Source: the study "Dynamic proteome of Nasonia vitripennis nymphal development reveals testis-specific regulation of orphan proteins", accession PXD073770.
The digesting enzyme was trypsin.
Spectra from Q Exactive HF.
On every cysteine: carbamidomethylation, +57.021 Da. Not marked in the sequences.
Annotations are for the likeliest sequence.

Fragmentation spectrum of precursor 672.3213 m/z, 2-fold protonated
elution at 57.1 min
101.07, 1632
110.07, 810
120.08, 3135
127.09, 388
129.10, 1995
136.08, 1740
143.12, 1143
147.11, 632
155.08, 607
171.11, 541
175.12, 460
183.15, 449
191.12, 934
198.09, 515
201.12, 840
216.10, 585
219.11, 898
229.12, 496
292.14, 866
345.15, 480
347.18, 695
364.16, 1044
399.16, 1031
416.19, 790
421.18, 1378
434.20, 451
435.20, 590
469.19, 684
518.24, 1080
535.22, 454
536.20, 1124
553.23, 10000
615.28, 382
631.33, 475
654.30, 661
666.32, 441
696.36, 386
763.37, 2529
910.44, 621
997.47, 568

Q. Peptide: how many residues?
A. 12 residues long.

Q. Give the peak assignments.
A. 399.16 y3; 553.23 y5; 666.32 y6; 763.37 y7; 910.44 y8; 997.47 y9; 219.11 b2; 347.18 b3; 434.20 b4; 536.20 y5-NH3; 416.19 b4-H2O; 191.12 a2; 127.09 internal PG-CO; 155.08 internal PG; 198.09 internal QS-H2O; 216.10 internal QS; 292.14 internal PGH; 421.18 internal PGHE; 101.07 imm(Q); 110.07 imm(H); 120.08 imm(F)

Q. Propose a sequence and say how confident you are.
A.
* FAQSFPIPGHEN [99%]

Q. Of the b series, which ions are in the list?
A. b2, b3 and b4.

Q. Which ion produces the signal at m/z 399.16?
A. The annotation at m/z 399.16 is y3, which stands for the last 3 residues (HEN), charge 1+.

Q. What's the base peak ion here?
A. mz=553.23; ion=y5; description=the last 5 residues (PGHEN), charge 1+

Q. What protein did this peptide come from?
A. Serine hydroxymethyltransferase (A0A7M6UVA2), residues 478 to 489; the same sequence is also encoded elsewhere (other genes: 1).